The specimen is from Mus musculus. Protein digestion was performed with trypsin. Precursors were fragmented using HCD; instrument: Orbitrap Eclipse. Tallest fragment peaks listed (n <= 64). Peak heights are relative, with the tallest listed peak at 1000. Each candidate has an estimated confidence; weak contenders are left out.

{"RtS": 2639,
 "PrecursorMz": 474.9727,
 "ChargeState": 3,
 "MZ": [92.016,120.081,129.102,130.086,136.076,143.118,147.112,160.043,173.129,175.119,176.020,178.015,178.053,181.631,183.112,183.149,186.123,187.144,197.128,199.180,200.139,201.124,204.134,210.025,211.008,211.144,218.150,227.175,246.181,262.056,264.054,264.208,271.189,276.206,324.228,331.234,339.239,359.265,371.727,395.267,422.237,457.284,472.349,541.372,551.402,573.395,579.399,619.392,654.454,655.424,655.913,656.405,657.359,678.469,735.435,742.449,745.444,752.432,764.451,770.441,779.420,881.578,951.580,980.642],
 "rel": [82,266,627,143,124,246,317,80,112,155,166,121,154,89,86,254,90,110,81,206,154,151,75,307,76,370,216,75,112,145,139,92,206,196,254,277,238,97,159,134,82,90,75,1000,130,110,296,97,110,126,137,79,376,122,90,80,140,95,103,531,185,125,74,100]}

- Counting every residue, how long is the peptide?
  Residues: 12.

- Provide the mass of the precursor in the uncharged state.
  Using (m/z − 1.00728) × 3, the mass is 1421.896 Da.

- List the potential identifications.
  LLRPVVD(cam)TILVK
Probability correct: 90%
Competing matches: none

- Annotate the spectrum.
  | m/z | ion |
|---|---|
| 129.102 | y1-H2O |
| 130.086 | y1-NH3 |
| 147.112 | y1 |
| 199.180 | a2 |
| 227.175 | b2 |
| 246.181 | y2 |
| 359.265 | y3 |
| 472.349 | y4 |
| 551.402 | a5 |
| 573.395 | y5 |
| 579.399 | b5 |
| 655.424 | y11++ |
| 678.469 | b6 |
| 745.444 | y6 |

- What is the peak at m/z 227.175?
  The signal at m/z 227.175 corresponds to b2, namely the first 2 residues (LL), charge 1+.

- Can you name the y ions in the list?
  y1, y2, y3, y4, y5, y6 and y11.

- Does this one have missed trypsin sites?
  The peptide contains none.